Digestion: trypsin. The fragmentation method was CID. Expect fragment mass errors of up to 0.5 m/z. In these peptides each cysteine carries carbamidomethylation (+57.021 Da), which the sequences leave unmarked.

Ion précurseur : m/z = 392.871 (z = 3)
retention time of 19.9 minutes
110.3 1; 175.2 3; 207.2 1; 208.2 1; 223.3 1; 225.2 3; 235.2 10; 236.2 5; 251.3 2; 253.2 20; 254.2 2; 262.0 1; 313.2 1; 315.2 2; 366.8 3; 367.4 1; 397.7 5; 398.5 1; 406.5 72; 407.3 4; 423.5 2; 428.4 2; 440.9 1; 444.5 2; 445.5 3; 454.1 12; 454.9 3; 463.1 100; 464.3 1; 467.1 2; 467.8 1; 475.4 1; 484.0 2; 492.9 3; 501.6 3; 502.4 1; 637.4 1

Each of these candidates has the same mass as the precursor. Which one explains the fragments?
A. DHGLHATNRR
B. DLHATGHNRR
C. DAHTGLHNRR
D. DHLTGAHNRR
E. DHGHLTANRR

DHLTGAHNRR, option D.

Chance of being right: 0.99
Peak labels: y8 2+ = 463.1, y7 2+ = 406.5, b2 = 253.2, y8-H2O 2+ = 454.1, b2-H2O = 235.2, y3 = 445.5, b9-H2O 2+ = 492.9, b7 2+ = 366.8, a2 = 225.2, y1 = 175.2, y3-NH3 = 428.4